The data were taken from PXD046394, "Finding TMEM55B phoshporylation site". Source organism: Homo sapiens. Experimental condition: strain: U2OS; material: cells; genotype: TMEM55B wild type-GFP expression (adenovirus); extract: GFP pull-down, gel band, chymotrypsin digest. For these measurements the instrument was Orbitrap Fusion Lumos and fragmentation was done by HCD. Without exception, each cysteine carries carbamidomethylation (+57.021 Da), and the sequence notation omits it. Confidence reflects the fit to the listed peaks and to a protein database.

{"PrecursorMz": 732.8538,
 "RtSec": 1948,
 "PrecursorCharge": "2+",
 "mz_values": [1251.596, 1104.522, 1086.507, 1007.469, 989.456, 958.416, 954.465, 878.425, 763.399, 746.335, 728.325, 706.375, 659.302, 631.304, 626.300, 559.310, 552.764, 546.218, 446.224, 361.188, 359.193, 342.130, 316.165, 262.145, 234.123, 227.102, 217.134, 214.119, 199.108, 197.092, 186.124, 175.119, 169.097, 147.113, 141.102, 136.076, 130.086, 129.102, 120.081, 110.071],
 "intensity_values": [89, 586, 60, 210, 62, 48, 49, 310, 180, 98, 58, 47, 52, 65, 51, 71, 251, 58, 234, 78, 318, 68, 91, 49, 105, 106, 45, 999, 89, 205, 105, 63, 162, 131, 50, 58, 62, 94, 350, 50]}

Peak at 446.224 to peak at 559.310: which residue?
Subtraction gives 113.086, which matches the residue mass of leucine or isoleucine (L/I) (113.084).

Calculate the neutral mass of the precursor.
Evaluating 2 × (m/z − 1.00728) gives 1463.693 Da.

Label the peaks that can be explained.
147.113 (y1 +K) | 359.193 (y3 +PD) | 446.224 (y4 +S) | 559.310 (y5 +L) | 706.375 (y6 +F) | 763.399 (y7 +G) | 878.425 (y8 +N[+0.9840]) | 1007.469 (y9 +E) | 1104.522 (y10 +P) | 552.764 (y10++) | 1251.596 (y11 +F) | 626.300 (y11++) | 214.119 (b2 +VN) | 361.188 (b3 +F) | 129.102 (y1-H2O) | 130.086 (y1-NH3) | 989.456 (y9-H2O) | 1086.507 (y10-H2O) | 197.092 (b2-NH3) | 186.124 (a2) | 199.108 (internal PE-CO) | 227.102 (internal PE) | 342.130 (internal PEN[+0.9840]) | 546.218 (internal PEN[+0.9840]GF) | 659.302 (internal PEN[+0.9840]GFL) | 120.081 (imm(F))

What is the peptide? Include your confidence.
1. VNFPEN[+0.9840]GFLSPDK (prob. 99%)

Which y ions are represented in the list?
y1, y3, y4, y5, y6, y7, y8, y9, y10 and y11.

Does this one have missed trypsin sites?
None were missed.

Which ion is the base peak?
That's b2 at m/z 214.119, in other words the first 2 residues (VN), charge 1+.

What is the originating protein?
DnaJ homolog subfamily A member 1 (DNAJA1, P31689), residues 326 to 338.